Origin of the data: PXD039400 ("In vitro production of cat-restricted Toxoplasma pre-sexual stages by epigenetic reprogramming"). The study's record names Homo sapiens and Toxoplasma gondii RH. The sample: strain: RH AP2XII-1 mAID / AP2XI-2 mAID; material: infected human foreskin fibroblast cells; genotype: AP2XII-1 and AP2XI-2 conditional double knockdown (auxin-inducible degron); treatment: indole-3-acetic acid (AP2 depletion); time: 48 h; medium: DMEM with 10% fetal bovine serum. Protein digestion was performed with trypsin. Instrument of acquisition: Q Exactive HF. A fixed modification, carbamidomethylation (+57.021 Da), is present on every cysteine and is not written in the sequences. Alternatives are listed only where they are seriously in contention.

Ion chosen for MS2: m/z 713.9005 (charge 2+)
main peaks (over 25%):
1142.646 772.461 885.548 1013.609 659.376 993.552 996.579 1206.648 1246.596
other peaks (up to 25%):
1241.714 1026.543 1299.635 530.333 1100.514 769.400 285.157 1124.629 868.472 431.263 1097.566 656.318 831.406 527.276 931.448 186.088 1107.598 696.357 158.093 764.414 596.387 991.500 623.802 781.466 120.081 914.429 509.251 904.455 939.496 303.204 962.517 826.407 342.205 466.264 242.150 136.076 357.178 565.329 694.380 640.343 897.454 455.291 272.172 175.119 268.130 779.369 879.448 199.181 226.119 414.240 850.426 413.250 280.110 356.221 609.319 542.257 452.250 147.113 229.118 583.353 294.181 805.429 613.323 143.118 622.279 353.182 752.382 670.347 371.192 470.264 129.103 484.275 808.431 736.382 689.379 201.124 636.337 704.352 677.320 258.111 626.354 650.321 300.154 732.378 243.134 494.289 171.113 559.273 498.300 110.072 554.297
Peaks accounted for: 147.113 -> y1 +K | 303.204 -> y3 +GV | 431.263 -> y4 +Q | 530.333 -> y5 +V | 659.376 -> y6 +E | 772.461 -> y7 +L | 885.548 -> y8 +L | 1013.609 -> y9 +Q | 1142.646 -> y10 +E | 1241.714 -> y11 +V | 186.088 -> b2 +NA | 285.157 -> b3 +V | 542.257 -> b5 +EQ | 129.103 -> y1-H2O | 413.250 -> y4-H2O | 414.240 -> y4-NH3 | 996.579 -> y9-NH3 | 498.300 -> y9-H2O++ | 1124.629 -> y10-H2O | 268.130 -> b3-NH3 | 158.093 -> a2 | 143.118 -> int(AV-CO) | 171.113 -> int(AV) | 201.124 -> int(VE-CO) | 229.118 -> int(VE) | 242.150 -> int(QL) | 243.134 -> int(LE) | 258.111 -> int(EQ) | 300.154 -> int(AVE) | 342.205 -> int(LEV) | 353.182 -> int(EQL-H2O) | 356.221 -> int(LLE) | 357.178 -> int(VEQ) | 371.192 -> int(EQL) | 455.291 -> int(LLEV) | 470.264 -> int(VEQL)
Ranked matches:
- NAVEQLLEVQGVK | high
Formula: C62H107N17O21
Matched intensity: 52%
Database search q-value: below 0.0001